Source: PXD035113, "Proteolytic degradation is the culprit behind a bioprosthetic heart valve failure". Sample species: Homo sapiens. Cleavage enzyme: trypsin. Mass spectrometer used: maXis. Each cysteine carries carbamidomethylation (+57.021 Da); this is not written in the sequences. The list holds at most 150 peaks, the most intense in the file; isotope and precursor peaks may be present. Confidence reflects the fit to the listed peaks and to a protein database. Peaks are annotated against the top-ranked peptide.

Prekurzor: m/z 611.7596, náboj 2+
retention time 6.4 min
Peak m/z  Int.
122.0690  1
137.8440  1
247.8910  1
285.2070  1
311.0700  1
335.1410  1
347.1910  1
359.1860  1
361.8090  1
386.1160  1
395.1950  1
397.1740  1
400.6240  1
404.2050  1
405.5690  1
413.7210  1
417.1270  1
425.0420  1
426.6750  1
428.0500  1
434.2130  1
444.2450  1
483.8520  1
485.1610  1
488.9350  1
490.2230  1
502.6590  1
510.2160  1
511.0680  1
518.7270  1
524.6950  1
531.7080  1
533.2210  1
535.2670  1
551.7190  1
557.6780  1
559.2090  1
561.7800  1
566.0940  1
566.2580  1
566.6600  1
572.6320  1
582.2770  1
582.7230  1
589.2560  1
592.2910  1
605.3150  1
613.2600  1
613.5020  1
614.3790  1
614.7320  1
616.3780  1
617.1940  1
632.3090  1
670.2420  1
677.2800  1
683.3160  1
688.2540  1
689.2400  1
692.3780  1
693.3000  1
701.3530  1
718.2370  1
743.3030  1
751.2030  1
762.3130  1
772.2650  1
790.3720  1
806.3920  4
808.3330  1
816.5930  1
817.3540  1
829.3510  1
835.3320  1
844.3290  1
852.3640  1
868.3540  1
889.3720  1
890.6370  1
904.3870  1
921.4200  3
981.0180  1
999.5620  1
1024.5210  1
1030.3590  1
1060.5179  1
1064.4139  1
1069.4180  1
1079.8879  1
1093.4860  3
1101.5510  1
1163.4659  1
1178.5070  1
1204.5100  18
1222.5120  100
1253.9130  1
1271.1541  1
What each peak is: 434.21 y3 +VCR, 535.27 y4 +T, 806.39 y6 +DR, 921.42 y7 +D, 518.73 y8²⁺ +D, 417.13 b4, 688.25 b6 +DR, 904.39 y7-NH3, 510.22 y8-NH3²⁺, 670.24 b6-H2O, 1222.51 p
Candidate sequences: {"EGDDDRTVCR": "90%"}
PTMs: only the fixed ones
Calculated mass: 1221.5044 Da
Precursor error: +0.2 ppm
Backbone bonds with an ion: 5 of 9
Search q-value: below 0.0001
From protein: Clusterin (CLU, P10909)
Organism: Homo sapiens
Neutral mass: 1221.505 Da